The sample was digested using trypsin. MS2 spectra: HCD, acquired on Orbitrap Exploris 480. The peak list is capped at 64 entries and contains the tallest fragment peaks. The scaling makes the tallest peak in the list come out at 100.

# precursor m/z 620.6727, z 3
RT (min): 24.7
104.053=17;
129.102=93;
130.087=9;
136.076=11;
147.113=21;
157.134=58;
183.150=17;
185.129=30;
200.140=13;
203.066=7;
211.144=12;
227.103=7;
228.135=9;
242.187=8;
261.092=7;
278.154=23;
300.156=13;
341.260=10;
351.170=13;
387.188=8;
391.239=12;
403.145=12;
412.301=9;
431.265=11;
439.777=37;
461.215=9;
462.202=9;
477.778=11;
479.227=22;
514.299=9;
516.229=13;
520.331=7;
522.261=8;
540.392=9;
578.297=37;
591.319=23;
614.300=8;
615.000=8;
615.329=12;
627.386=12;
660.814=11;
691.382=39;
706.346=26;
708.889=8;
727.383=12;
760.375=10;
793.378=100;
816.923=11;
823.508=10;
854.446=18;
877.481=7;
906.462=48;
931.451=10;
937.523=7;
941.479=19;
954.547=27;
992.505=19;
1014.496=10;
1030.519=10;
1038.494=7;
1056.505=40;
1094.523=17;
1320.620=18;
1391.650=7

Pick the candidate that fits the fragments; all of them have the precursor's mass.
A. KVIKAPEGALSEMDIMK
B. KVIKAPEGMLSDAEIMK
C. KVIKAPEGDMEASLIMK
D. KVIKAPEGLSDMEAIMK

B, KVIKAPEGMLSDAEIMK. Ion types: b and y; matched: 12 for A, 18 for B, 12 for C and 13 for D.

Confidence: 0.99
Fragment matches: 147.113 y1; 278.154 y2; 391.239 y3; 591.319 y5; 706.346 y6; 793.378 y7; 906.462 y8; 1094.523 y10; 1320.620 y12; 660.814 y12^2; 1391.650 y13; 760.375 y14^2; 816.923 y15^2; 341.260 b3; 540.392 b5; 823.508 b8; 954.547 b9; 477.778 b9^2; 129.102 y1-18; 130.087 y1-17; 211.144 b2-17; 937.523 b9-17; 615.000 precursor-17^3; 387.188 LSDA internal; 403.145 SDAE internal; 104.053 Imm-M; 615.329 precursor-17^3 iso1